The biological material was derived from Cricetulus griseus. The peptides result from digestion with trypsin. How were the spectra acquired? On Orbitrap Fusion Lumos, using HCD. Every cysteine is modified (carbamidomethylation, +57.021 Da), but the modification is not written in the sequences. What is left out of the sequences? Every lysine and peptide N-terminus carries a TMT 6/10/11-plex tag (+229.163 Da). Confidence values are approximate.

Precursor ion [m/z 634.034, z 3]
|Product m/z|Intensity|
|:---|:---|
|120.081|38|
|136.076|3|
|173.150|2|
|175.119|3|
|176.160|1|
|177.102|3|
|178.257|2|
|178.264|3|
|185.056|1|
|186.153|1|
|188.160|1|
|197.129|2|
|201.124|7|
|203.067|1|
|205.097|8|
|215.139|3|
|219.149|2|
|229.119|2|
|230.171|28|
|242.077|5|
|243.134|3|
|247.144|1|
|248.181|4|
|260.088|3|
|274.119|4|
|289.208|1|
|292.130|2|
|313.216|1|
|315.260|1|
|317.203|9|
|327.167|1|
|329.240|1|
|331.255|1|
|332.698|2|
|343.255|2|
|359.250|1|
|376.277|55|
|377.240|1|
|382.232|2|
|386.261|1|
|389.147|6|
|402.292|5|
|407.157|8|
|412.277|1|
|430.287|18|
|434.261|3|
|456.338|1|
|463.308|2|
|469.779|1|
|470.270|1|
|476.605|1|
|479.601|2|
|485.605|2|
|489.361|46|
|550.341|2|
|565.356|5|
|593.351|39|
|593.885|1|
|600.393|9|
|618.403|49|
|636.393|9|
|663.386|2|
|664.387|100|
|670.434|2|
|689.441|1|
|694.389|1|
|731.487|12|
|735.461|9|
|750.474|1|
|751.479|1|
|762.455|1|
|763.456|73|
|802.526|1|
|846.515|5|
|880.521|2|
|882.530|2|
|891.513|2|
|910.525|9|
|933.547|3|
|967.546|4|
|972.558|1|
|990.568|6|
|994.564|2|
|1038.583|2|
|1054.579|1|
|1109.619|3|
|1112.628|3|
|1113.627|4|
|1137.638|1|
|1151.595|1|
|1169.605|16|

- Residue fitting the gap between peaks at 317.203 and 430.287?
  For a gap of 113.084, the match is leucine or isoleucine (L/I), with residue mass 113.084.

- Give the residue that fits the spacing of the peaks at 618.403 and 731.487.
  The gap is 113.084, which matches leucine or isoleucine (L/I), residue mass 113.084.

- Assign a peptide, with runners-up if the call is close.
  SIYAVFGSDIELK
Match confidence: almost certain, 99%

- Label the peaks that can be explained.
  - y1, 376.277
- y2, 489.361
- y3, 618.403
- y4, 731.487
- y5, 846.515
- y6, 933.547
- y7, 990.568
- y8, 1137.638
- b1, 317.203
- b2, 430.287
- b3, 593.351
- b4, 664.387
- b5, 763.456
- b6, 910.525
- b7, 967.546
- b8, 1054.579
- b9, 1169.605
- y1-NH3, 359.250
- y3-H2O, 600.393
- y7-H2O, 972.558
- b2-H2O, 412.277
- b9-H2O, 1151.595
- a1, 289.208
- a2, 402.292
- a3, 565.356
- a4, 636.393
- a5, 735.461
- a6, 882.530
- internal-FG-CO, 177.102
- internal-SD-H2O, 185.056
- internal-DI-CO, 201.124
- internal-SD, 203.067
- internal-FG, 205.097
- internal-IE-CO, 215.139
- internal-VF-CO, 219.149
- internal-DI, 229.119
- internal-GSD-H2O, 242.077
- internal-IE, 243.134
- internal-VF, 247.144
- internal-GSD, 260.088
- internal-FGS-H2O, 274.119
- internal-FGS, 292.130
- internal-FGSD, 407.157
- imm. F, 120.081
- imm. Y, 136.076
- whole tag, 230.171

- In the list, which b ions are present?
  b1, b2, b3, b4, b5, b6, b7, b8 and b9.

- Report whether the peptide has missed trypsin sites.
  No, none.